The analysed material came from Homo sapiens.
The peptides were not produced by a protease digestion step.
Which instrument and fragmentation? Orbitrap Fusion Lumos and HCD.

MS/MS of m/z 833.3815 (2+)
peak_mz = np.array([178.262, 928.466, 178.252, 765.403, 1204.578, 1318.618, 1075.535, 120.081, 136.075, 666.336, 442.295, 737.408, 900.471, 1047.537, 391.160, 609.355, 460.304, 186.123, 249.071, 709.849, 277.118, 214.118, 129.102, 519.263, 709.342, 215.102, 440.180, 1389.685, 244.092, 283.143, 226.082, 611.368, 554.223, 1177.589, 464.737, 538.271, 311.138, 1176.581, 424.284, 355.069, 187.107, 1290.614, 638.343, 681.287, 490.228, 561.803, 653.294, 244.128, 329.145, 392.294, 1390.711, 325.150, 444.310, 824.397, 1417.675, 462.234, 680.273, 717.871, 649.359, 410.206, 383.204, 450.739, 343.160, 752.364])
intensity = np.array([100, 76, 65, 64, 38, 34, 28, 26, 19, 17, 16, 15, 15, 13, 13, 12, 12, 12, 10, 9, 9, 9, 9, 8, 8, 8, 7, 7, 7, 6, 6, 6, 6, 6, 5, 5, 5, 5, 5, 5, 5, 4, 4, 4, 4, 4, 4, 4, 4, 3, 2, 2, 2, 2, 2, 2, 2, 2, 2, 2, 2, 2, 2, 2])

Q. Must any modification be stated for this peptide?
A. Negative.

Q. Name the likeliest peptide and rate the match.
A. SRGFAFVYFENVDD (99%)

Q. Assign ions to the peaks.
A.
120.081 → imm. F
136.075 → imm. Y
186.123 → internal NV-28
187.107 → internal VD-28
214.118 → internal NV
215.102 → internal VD
226.082 → internal EN-18
244.092 → internal EN
249.071 → y2
277.118 → internal FE
283.143 → internal YF-28
311.138 → internal YF
325.150 → internal ENV-18
329.145 → internal NVD
343.160 → internal ENV
383.204 → b7(2+)
391.160 → internal FEN
410.206 → internal FVY
440.180 → internal YFE
464.737 → b8(2+)
490.228 → internal FENV
519.263 → b5
538.271 → b9(2+)
554.223 → internal YFEN
638.343 → a6
666.336 → b6
709.342 → b12(2+)
709.849 → b12(2+) M+1
737.408 → a7
765.403 → b7
900.471 → a8
928.466 → b8
1047.537 → a9
1075.535 → b9
1176.581 → a10
1177.589 → a10 M+1
1204.578 → b10
1318.618 → b11
1389.685 → a12
1417.675 → b12

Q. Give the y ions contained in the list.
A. y2.

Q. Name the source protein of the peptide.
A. Transformer-2 protein homolog beta (TRA2B, P62995), residues 158 to 171.